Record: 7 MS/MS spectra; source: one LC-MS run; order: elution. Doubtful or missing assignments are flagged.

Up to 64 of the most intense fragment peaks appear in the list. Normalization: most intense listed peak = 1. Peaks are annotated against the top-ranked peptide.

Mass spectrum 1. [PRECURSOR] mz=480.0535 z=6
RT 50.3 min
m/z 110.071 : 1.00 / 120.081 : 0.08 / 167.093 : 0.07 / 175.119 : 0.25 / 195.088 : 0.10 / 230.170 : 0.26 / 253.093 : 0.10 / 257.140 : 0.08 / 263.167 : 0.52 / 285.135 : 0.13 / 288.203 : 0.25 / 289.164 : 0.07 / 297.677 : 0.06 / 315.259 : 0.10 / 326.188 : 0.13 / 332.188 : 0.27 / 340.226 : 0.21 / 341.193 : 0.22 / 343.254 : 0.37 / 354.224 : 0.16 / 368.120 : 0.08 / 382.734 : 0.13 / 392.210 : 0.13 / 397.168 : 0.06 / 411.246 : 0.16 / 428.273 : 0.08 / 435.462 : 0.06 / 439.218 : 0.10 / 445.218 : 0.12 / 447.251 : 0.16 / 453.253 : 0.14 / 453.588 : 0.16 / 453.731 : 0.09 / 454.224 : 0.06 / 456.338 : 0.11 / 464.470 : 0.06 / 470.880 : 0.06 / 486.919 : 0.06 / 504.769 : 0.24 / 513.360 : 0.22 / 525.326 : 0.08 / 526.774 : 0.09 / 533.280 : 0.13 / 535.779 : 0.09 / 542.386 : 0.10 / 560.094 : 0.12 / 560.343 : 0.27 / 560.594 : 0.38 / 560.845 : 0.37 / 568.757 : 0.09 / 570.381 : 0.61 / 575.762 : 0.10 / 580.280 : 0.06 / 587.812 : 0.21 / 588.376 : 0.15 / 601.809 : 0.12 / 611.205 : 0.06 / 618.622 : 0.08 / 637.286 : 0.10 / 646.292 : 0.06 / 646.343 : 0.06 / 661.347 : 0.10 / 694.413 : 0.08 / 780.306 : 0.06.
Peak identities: 175.12 = y1; 428.27 = y3; 525.33 = y4; 263.17 = y4^2+; 343.25 = b1; 456.34 = b2; 513.36 = b3; 570.38 = b4; 354.22 = b5^2+; 382.73 = b6^2+; 447.25 = b7^2+; 504.77 = b8^2+; 533.28 = b9^2+; 601.81 = b10^2+; 580.28 = b14^3+; 618.62 = b15^3+; 411.25 = y3-NH3; 297.68 = y5-H3PO4^2+; 341.19 = y6-H3PO4^2+; 646.29 = y11-H3PO4^2+; 315.26 = a1; 542.39 = a4; 167.09 = int(GH-CO); 195.09 = int(GH); 253.09 = int(HD); 257.14 = int(HF-CO); 285.14 = int(HF); 368.12 = int(HDD); 110.07 = imm. H; 120.08 = imm. F; 230.17 = intact tag
Top candidate: (tmt)-LLGGHGEDGHFHHDDQDSS(ph)PPRR
Confidence: 95%
Alternative assignments: (tmt)-LLGGHGEDGHFHHDDQDS(ph)SPPRR - 5%

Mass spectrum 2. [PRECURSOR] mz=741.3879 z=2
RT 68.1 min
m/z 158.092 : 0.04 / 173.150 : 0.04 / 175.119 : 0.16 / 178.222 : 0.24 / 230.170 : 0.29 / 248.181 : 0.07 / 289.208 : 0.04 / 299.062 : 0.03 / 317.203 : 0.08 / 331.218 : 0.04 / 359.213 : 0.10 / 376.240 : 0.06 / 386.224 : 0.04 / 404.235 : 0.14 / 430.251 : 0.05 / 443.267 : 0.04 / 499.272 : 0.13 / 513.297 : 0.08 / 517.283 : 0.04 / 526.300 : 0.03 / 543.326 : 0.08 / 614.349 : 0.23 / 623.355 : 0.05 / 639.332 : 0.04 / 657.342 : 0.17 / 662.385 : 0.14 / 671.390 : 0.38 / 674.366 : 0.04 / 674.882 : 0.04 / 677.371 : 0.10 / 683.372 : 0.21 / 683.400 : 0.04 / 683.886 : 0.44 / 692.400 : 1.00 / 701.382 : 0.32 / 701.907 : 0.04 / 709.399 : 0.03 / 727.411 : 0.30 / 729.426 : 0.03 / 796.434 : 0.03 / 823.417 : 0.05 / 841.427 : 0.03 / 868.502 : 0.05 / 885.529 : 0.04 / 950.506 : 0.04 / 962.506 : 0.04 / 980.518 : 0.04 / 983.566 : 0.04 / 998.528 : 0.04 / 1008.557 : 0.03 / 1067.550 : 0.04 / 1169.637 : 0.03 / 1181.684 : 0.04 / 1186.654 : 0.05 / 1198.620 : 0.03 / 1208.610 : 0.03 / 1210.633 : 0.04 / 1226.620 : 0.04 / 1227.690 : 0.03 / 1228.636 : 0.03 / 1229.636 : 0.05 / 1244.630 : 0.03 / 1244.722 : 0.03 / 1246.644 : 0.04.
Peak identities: 175.12 = y1; 885.53 = y8; 443.27 = y8^2+; 359.21 = b1; 430.25 = b2; 158.09 = y1-NH3; 386.22 = y7-NH3^2+; 868.50 = y8-NH3; 513.30 = y10-H3PO4^2+; 499.27 = b3-H3PO4; 331.22 = a1; 692.40 = precursor-H3PO4^2+; 230.17 = intact tag
Top candidate: (tmt)-EAS(ph)PSRLSVAR
Confidence: 90%

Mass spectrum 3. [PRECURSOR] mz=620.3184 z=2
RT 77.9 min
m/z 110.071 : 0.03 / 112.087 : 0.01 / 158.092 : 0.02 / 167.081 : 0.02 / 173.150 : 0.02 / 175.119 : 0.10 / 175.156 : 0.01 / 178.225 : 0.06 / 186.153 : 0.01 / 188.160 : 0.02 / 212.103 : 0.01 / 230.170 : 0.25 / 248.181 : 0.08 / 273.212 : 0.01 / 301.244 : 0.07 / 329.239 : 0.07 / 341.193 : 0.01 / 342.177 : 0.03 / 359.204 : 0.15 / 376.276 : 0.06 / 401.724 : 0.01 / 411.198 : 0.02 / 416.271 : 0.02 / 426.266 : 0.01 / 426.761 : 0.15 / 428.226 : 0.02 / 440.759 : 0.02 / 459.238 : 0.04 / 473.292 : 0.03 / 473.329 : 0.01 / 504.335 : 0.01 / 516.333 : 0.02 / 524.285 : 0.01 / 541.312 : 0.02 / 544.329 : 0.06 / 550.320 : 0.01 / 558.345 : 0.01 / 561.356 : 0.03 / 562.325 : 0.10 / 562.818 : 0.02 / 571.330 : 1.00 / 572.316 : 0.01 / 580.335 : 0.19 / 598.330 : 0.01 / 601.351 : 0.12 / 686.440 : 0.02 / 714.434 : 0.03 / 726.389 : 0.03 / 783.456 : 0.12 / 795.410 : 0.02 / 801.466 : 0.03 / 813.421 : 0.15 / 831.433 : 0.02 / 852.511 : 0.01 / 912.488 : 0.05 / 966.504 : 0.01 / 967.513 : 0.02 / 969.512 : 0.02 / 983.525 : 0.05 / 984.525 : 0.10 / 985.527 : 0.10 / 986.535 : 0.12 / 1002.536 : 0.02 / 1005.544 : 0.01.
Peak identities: 175.12 = y1; 359.20 = y3; 329.24 = b1; 416.27 = b2; 473.29 = b3; 544.33 = b4; 601.35 = b5; 714.43 = b6; 158.09 = y1-NH3; 341.19 = y3-H2O; 342.18 = y3-NH3; 428.23 = y4-H3PO4; 541.31 = y5-H3PO4; 598.33 = y6-H3PO4; 726.39 = y8-H3PO4; 813.42 = y9-H3PO4; 783.46 = b7-H3PO4; 301.24 = a1; 516.33 = a4; 686.44 = a6; 571.33 = precursor-H3PO4^2+; 112.09 = imm. R-NH3; 230.17 = intact tag
Top candidate: (tmt)-VSGAGLS(ph)PSR
Confidence: 99%

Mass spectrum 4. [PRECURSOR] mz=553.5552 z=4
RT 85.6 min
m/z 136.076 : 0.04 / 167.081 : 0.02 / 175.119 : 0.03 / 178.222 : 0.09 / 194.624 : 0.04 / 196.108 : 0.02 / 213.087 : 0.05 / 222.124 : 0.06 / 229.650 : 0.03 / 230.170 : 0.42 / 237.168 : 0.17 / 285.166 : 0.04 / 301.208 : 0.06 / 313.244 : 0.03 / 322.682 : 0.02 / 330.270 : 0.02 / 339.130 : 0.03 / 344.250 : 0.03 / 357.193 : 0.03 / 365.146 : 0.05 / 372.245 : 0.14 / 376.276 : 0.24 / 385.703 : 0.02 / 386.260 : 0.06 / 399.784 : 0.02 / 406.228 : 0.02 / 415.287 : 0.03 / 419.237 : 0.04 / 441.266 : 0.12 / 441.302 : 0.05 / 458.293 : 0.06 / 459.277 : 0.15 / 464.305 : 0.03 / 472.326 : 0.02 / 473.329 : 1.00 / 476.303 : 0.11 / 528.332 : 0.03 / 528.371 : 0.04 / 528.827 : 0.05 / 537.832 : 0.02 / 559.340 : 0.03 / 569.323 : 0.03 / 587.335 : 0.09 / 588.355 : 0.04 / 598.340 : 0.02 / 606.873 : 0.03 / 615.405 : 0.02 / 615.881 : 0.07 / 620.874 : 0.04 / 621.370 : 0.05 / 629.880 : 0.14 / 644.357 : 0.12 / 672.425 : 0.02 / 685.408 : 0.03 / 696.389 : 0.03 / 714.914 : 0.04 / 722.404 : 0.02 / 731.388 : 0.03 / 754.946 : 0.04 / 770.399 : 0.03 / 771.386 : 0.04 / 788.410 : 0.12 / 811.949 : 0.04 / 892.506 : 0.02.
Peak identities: 376.28 = y1; 473.33 = y2; 237.17 = y2^2+; 588.36 = y3; 685.41 = y4; 301.21 = b1; 372.25 = b2; 459.28 = b3; 587.34 = b4; 644.36 = b5; 731.39 = b6; 788.41 = b7; 629.88 = b9^2+; 606.87 = y7-H3PO4^2+; 441.27 = b3-H2O; 569.32 = b4-H2O; 770.40 = b7-H2O; 771.39 = b7-NH3; 620.87 = b9-H2O^2+; 621.37 = b9-NH3^2+; 714.91 = b11-H3PO4^2+; 344.25 = a2; 559.34 = a4; 213.09 = int(PD); 528.37 = int(GLK(tmt)); 615.41 = int(SGLK(tmt)); 230.17 = intact tag
Top candidate: (tmt)-AASQGSGLK(tmt)TS(ph)PDPK(tmt)
Confidence: 80%
Alternative assignments: (tmt)-AASQGSGLK(tmt)T(ph)SPDPK(tmt) - 15%

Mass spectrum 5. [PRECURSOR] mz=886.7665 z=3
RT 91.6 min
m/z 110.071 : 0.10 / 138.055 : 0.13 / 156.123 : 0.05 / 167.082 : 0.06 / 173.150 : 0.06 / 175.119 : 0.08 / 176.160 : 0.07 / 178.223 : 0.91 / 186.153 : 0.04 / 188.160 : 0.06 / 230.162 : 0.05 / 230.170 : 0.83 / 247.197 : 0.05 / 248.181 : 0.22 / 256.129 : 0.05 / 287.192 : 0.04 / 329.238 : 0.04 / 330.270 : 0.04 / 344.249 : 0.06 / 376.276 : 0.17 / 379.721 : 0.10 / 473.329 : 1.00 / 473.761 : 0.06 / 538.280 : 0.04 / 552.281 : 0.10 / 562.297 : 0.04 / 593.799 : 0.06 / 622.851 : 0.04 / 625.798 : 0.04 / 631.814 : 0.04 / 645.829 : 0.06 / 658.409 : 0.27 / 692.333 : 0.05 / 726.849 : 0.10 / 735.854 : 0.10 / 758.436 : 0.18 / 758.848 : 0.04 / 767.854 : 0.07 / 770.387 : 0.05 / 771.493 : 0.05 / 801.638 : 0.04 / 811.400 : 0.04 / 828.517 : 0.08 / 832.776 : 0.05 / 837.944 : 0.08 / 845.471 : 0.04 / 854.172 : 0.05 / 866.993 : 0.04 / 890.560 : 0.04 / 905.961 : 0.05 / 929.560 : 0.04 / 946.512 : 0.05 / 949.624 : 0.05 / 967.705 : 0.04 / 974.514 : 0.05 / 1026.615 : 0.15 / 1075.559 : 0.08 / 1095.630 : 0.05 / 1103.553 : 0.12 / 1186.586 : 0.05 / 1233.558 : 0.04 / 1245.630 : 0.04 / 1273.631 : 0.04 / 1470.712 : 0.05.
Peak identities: 376.28 = y1; 473.33 = y2; 658.41 = y4; 771.49 = y5; 828.52 = y6; 929.56 = y7; 1026.62 = y8; 758.44 = b5; 379.72 = b5^2+; 845.47 = b6; 974.51 = b7; 1103.55 = b8; 552.28 = b8^2+; 625.80 = b9^2+; 1095.63 = y9-H3PO4; 1186.59 = b9-CH4SO; 1233.56 = b9-NH3; 1273.63 = b10-CH4SO; 767.85 = b12-H3PO4^2+; 946.51 = a7; 1075.56 = a8; 256.13 = int(PTG); 230.17 = intact tag
Top candidate: (tmt)-RLSGDSEEM(ox)SQS(ph)PTGLGQPK(tmt)
Confidence: 95%

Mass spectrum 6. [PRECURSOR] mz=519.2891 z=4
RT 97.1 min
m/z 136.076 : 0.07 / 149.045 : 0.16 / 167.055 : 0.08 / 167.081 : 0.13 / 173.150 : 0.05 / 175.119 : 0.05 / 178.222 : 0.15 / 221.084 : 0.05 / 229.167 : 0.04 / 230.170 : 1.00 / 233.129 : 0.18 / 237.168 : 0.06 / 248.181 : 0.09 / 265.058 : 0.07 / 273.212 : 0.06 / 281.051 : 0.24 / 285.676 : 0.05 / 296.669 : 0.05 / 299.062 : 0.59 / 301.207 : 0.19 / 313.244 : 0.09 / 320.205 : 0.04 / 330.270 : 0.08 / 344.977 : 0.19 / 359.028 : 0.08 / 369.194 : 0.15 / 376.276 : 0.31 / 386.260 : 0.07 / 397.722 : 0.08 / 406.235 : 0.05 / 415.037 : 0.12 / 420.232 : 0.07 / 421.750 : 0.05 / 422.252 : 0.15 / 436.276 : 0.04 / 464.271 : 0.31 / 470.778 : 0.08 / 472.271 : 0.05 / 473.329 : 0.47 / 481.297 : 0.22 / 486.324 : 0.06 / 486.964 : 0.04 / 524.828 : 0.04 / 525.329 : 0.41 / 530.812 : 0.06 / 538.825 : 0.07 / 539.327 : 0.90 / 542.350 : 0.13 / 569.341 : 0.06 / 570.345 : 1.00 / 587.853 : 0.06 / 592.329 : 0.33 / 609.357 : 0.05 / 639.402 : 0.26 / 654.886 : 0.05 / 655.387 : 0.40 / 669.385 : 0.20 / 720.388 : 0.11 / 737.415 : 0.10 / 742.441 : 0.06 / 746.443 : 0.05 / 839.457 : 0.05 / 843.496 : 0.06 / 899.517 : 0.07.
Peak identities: 376.28 = y1; 473.33 = y2; 237.17 = y2^2+; 369.19 = y4^2+; 301.21 = b1; 464.27 = b2; 592.33 = b3; 720.39 = b4; 539.33 = b5^2+; 587.85 = b6^2+; 669.39 = b7^2+; 542.35 = y3-H3PO4; 639.40 = y4-H3PO4; 320.21 = y4-H3PO4^2+; 899.52 = y6-H3PO4; 530.81 = b5-NH3^2+; 273.21 = a1; 436.28 = a2; 746.44 = int(QK(tmt)PY); 136.08 = imm. Y; 230.17 = intact tag
Top candidate: (tmt)-AYQQK(tmt)PYPS(ph)PK(tmt)
Confidence: 99%

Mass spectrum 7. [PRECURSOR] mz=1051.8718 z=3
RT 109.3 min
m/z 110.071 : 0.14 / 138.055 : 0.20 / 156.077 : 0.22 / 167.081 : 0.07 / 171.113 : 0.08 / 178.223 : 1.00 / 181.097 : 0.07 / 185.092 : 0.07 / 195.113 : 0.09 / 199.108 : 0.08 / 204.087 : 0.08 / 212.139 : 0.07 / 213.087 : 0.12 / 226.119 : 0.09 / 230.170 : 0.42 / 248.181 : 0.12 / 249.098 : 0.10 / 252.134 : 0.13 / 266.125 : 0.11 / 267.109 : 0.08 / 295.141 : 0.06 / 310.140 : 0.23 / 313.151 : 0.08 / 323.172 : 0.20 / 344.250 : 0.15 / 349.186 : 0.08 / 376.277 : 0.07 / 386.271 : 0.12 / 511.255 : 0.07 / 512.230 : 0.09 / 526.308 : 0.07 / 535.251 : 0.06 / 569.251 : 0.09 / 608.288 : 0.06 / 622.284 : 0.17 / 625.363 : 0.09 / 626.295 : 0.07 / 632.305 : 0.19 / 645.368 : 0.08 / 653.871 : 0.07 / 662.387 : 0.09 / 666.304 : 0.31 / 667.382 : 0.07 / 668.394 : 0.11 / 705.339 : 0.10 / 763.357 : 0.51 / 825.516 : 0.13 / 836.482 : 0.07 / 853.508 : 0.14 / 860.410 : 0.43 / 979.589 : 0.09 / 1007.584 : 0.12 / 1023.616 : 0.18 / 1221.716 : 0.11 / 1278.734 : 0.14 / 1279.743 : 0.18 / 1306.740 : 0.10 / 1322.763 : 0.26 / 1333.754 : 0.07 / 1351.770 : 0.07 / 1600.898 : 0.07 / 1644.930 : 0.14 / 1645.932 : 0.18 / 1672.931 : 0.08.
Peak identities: 156.08 = y1; 512.23 = y4; 569.25 = y5; 666.30 = y6; 763.36 = y7; 860.41 = y8; 386.27 = b1; 853.51 = b6; 526.31 = b8^2+; 625.36 = b10^2+; 1672.93 = b14; 266.13 = y2-H2O; 267.11 = y2-NH3; 668.39 = b4-NH3; 836.48 = b6-NH3; 825.52 = a6; 1644.93 = a14; 252.13 = int(PPG); 295.14 = int(PSQ-H2O); 310.14 = int(PPD); 313.15 = int(PSQ); 323.17 = int(PPQ); 349.19 = int(PPPG); 535.25 = int(PQPPD); 608.29 = int(PPGPMQ); 622.28 = int(PPDPSQ); 632.31 = int(PPQPPD); 110.07 = imm. H; 230.17 = intact tag; 1645.93 = a14 isotope
Top candidate: (tmt)-RPTTPAPTPTTPPQPPDPSQPPPGPMQH
Confidence: 90%

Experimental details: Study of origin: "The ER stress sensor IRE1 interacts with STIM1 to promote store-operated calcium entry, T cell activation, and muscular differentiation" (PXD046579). organism=Mus musculus. Cleavage enzyme: trypsin. Instrument and fragmentation method: Orbitrap Fusion Lumos, HCD.